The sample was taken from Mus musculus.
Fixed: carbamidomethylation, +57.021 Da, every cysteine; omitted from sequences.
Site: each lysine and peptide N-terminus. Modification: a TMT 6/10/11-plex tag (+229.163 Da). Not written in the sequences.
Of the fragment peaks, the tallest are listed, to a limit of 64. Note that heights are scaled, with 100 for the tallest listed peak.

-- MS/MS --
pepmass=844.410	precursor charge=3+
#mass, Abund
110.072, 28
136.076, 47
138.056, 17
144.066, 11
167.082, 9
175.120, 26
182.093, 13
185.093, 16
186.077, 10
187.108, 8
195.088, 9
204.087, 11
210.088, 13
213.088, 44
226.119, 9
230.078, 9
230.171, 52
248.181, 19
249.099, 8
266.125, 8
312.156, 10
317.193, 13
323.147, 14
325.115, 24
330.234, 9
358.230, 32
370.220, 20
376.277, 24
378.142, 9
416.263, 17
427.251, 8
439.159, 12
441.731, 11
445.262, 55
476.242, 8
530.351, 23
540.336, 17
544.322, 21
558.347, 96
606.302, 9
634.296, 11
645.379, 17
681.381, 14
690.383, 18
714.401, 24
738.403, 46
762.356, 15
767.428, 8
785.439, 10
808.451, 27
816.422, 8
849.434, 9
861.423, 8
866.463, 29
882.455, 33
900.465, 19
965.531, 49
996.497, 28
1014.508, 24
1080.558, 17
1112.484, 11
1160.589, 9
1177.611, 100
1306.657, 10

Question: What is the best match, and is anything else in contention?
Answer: QSLSS[Phospho]ADNLEPDVQGHQVAAR
Confidence in the match: strong
Competing matches: QSLS[Phospho]SADNLEPDVQGHQVAAR [very weak]
Positional isomers that this scan does not fully resolve.

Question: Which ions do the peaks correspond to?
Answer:
175.120	y1
317.193	y3
416.263	y4
544.322	y5
681.381	y6
738.403	y7
866.463	y8
965.531	y9
1080.558	y10
1177.611	y11
1306.657	y12
358.230	b1
445.262	b2
558.347	b3
645.379	b4
1112.484	b8
849.434	y8-NH3
1160.589	y11-NH3
427.251	b2-H2O
540.336	b3-H2O
714.401	b5-H3PO4
785.439	b6-H3PO4
900.465	b7-H3PO4
1014.508	b8-H3PO4
330.234	a1
530.351	a3
185.093	int. PD-CO
195.088	int. GH
213.088	int. PD
230.078	int. DN
266.125	int. HQ
312.156	int. PDV
323.147	int. QGH
439.159	int. LSS[Phospho]A
634.296	int. PDVQGH
110.072	H immonium
230.171	whole tag

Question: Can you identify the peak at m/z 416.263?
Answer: The peak at m/z 416.263 is y4: the last 4 residues (VAAR), charge 1+.

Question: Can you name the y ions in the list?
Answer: y1, y3, y4, y5, y6, y7, y8, y9, y10, y11 and y12.

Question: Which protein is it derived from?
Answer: Brefeldin A-inhibited guanine nucleotide-exchange protein 2 (Arfgef2, A2A5R2), residues 352 to 372.

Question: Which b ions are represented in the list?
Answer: b1, b2, b3, b4 and b8.